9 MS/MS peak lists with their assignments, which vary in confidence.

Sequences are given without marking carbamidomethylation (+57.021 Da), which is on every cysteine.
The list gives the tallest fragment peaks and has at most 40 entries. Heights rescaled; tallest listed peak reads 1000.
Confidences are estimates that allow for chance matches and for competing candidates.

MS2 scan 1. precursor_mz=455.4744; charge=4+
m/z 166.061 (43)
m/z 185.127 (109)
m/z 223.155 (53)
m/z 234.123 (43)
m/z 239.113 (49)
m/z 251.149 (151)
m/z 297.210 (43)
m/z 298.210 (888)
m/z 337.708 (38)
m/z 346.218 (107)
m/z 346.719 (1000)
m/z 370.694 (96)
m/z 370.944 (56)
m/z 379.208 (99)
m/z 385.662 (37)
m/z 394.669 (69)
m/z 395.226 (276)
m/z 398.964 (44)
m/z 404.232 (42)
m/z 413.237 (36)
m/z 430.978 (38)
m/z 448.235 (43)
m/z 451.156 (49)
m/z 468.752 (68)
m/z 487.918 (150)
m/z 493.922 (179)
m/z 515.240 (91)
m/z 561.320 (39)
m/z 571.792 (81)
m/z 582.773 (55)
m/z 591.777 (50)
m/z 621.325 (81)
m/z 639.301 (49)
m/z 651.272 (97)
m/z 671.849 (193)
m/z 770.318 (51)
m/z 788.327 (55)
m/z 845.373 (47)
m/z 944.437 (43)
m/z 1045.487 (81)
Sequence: GALHTVS(+79.97)HEDIR(+10.01)DIR(+10.01)
Posterior probability: 95%
Calculated monoisotopic mass: 1817.8688 Da | Explained intensity: 66% | Backbone bonds with an ion: 7 of 14
Fragment annotation: 185.13 [y(1)], 223.16 [int LH-CO], 239.11 [int HT], 251.15 [int LH], 298.21 [y(2)], 346.72 [y(5)++], 379.21 [b(4)], 395.23 [y(3)-H2O], 404.23 [y(6)++], 413.24 [y(3)], 430.98 [precursor-H3PO4++++], 468.75 [y(7)++], 515.24 [b(10)-H3PO4++], 621.33 [y(10)-H3PO4++], 671.85 [y(11)-H3PO4++]

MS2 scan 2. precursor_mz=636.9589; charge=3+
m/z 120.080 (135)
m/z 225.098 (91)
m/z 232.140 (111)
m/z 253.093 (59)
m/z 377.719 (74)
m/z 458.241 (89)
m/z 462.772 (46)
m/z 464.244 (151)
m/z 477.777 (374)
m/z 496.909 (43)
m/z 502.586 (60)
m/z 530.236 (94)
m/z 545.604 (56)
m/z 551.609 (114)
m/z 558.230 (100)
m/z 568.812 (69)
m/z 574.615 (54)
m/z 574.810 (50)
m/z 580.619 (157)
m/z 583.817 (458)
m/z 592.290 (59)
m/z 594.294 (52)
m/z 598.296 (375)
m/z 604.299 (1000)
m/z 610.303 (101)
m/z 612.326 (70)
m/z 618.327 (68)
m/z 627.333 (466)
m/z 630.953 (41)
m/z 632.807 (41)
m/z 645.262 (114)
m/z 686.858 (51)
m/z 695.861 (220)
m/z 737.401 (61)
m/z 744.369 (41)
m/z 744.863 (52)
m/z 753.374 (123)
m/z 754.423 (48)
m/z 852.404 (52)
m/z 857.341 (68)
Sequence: no confident match

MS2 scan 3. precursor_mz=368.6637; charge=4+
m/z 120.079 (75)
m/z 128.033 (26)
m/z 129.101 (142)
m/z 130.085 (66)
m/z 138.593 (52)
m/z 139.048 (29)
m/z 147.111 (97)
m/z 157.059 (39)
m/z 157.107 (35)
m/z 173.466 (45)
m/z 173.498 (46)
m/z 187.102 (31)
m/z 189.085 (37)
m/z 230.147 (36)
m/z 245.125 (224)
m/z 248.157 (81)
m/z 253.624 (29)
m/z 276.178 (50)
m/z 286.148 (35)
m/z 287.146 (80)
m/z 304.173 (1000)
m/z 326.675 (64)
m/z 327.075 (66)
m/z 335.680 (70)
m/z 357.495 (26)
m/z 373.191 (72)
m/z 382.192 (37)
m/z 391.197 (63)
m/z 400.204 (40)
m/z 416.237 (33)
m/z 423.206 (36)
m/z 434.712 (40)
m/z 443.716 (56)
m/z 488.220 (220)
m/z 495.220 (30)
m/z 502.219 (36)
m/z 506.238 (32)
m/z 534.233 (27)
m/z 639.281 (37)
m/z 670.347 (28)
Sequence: RFS(+79.97)DSEERHTK
Posterior probability: 70%
Could also be: RFSDS(+79.97)EERHTK - 30%
Fragment annotation, taking the likeliest candidate: 120.08 [Imm-F], 129.10 [y(1)-H2O], 130.09 [y(1)-NH3], 147.11 [y(1)], 187.10 [b(3)-H3PO4++], 230.15 [y(2)-H2O], 248.16 [y(2)], 276.18 [a(2)], 286.15 [int ER], 287.15 [b(2)-NH3], 304.17 [b(2)], 326.68 [y(5)-H2O++], 335.68 [y(5)++], 373.19 [b(3)-H3PO4], 391.20 [y(6)-H2O++], 400.20 [y(6)++], 423.21 [int ERH], 434.71 [y(7)-H2O++], 443.72 [y(7)++], 488.22 [b(4)-H3PO4], 495.22 [b(8)-H3PO4++], 502.22 [int SEER], 670.35 [y(5)]

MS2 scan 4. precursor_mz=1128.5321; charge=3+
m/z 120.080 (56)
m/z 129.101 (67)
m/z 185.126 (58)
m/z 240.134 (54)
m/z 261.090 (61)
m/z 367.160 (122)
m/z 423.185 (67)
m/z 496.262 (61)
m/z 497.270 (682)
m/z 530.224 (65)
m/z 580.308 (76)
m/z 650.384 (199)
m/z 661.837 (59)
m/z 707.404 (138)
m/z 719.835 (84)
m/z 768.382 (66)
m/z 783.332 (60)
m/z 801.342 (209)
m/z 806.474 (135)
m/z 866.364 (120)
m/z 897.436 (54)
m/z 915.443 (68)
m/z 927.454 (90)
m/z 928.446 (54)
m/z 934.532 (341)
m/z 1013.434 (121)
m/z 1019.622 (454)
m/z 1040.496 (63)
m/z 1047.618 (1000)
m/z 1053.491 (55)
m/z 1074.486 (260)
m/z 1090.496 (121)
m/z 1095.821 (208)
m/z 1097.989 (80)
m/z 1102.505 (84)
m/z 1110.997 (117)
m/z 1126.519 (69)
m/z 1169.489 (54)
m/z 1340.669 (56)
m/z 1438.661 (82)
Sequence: not identified

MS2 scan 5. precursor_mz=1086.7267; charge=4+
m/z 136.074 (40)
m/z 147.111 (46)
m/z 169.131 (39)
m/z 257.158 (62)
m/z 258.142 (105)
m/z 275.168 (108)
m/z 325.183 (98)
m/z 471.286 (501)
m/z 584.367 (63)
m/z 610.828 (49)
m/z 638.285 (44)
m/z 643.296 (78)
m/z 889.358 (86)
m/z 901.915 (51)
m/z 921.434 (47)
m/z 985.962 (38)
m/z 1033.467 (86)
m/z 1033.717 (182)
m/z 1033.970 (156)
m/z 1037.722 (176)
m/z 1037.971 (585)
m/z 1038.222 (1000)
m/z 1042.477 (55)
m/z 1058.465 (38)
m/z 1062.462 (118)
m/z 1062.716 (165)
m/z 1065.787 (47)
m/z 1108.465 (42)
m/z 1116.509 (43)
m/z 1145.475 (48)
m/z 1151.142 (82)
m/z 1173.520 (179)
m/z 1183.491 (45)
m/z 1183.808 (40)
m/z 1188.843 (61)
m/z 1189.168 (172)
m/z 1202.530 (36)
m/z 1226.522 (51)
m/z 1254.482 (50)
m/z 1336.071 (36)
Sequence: not identified

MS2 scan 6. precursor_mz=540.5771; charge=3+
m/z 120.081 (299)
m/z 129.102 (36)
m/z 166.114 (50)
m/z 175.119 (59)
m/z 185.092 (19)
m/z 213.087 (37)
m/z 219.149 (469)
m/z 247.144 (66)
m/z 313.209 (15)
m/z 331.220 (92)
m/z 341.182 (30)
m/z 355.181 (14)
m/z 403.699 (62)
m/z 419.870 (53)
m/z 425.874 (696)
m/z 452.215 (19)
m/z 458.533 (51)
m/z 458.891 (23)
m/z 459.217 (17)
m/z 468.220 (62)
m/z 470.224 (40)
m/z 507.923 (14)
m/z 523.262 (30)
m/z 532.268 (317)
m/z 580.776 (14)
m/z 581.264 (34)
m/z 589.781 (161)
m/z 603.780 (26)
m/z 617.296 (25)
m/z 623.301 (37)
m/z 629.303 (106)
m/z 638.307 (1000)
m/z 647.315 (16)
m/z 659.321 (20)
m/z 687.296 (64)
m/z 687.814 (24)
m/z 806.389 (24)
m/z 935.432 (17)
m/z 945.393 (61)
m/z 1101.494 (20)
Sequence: FVPDKEFS(+79.97)GSDRR
Posterior probability: 50%
Could also be: FVPDKEFSGS(+79.97)DRR - 45%
Fragment annotation, taking the likeliest candidate: 120.08 [Imm-F], 166.11 [y(2)++], 175.12 [y(1)], 185.09 [int PD-CO], 213.09 [int PD], 219.15 [a(2)], 247.14 [b(2)], 313.21 [y(2)-H2O], 331.22 [y(2)], 341.18 [int PDK], 403.70 [y(7)-H3PO4++], 458.53 [y(11)+++], 468.22 [y(8)-H3PO4++], 470.22 [int PDKE], 507.92 [precursor-H3PO4+++], 532.27 [y(9)-H3PO4++], 589.78 [y(10)-H3PO4++], 617.30 [int PDKEF], 638.31 [y(11)-H3PO4++], 659.32 [y(6)-H3PO4], 687.30 [y(11)++], 806.39 [y(7)-H3PO4], 935.43 [y(8)-H3PO4]

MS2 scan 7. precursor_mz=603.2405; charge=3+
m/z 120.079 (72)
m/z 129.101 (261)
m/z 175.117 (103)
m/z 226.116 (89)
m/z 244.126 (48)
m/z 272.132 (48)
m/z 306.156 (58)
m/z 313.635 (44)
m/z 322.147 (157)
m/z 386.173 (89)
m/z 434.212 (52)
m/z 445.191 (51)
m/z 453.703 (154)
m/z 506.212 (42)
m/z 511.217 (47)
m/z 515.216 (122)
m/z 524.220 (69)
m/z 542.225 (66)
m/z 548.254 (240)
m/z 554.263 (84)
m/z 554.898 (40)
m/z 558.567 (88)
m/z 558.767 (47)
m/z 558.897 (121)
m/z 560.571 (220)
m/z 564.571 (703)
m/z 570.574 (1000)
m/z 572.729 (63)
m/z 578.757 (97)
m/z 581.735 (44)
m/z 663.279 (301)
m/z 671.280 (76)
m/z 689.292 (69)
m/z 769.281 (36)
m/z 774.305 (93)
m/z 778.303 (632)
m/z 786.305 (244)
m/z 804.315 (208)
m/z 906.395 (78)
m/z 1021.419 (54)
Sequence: RDNS(+79.97)SFDKDDNQMR
Posterior probability: 60%
Could also be: RDNSS(+79.97)FDKDDNQMR - 40%
Fragment annotation, taking the likeliest candidate: 120.08 [Imm-F], 175.12 [y(1)], 244.13 [int DK], 272.13 [b(2)], 306.16 [y(2)], 386.17 [b(3)], 434.21 [y(3)], 445.19 [y(7)-NH3++], 453.70 [y(7)++], 506.21 [int FDKD], 511.22 [y(8)++], 524.22 [b(9)-H3PO4++], 542.23 [b(5)-H3PO4], 548.25 [y(4)], 570.57 [precursor-H3PO4+++], 581.74 [b(10)-H3PO4++], 663.28 [y(5)], 689.29 [b(6)-H3PO4], 778.30 [y(6)], 804.32 [b(7)-H3PO4], 906.40 [y(7)], 1021.42 [y(8)]

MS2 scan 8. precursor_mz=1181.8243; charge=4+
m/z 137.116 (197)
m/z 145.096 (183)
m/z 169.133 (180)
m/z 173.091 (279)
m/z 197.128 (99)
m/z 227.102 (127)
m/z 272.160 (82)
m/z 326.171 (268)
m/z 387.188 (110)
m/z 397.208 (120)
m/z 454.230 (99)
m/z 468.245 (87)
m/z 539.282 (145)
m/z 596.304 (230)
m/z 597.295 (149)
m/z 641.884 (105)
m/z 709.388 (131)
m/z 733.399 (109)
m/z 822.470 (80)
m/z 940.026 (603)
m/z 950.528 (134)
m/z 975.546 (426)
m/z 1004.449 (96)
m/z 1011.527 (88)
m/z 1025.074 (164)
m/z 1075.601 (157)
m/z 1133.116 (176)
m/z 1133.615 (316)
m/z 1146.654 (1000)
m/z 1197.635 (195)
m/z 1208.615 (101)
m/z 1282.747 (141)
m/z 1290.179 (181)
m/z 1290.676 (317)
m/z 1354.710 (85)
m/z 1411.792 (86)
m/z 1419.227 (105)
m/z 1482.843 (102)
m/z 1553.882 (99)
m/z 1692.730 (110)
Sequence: TAVDGFQSES(+79.97)PEK(+8.01)LDPVEQGQEDTVAPEVAAEK(+8.01)PVGALLGPGAER(+10.01)
Posterior probability: 75%
Could also be: TAVDGFQS(+79.97)ESPEK(+8.01)LDPVEQGQEDTVAPEVAAEK(+8.01)PVGALLGPGAER(+10.01) - 25%
Fragment annotation, taking the likeliest candidate: 145.10 [a(2)], 169.13 [int PV-CO], 173.09 [b(2)], 197.13 [int PV], 227.10 [int PE], 272.16 [b(3)], 326.17 [int LDP], 387.19 [b(4)], 397.21 [int VAPE], 454.23 [int PVEQ], 468.25 [int PEVAA], 539.28 [y(5)], 596.30 [y(6)], 597.30 [int PEVAAE], 641.88 [y(13)++], 709.39 [y(7)], 822.47 [y(8)], 940.03 [y(19)++], 950.53 [y(10)], 975.55 [y(20)++], 1011.53 [y(30)+++], 1025.07 [y(21)++], 1075.60 [y(22)++], 1133.12 [y(23)++], 1133.62 [y(23)++ iso1], 1146.65 [y(12)], 1197.64 [y(24)++], 1282.75 [y(13)], 1290.18 [y(26)++], 1290.68 [y(26)++ iso1], 1411.79 [y(14)], 1482.84 [y(15)], 1553.88 [y(16)], 1692.73 [b(15)]

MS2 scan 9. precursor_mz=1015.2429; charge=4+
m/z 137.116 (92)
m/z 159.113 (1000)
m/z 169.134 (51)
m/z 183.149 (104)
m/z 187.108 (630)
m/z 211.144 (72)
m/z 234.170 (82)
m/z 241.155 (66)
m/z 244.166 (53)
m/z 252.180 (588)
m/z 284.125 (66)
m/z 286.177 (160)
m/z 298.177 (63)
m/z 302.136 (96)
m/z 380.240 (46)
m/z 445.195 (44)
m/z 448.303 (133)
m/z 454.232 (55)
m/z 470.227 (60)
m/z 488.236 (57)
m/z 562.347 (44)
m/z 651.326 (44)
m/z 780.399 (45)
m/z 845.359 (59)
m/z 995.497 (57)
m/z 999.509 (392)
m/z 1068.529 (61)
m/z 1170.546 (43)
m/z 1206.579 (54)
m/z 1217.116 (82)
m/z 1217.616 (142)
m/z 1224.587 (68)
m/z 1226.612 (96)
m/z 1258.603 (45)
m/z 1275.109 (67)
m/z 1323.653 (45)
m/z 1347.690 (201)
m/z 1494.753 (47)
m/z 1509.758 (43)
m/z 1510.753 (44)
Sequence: unidentified

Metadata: The sample under study is from Homo sapiens. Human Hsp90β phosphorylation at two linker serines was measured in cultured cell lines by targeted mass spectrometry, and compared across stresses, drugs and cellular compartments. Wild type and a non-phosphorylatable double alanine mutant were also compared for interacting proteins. Mass spectrometer used: Orbitrap Fusion.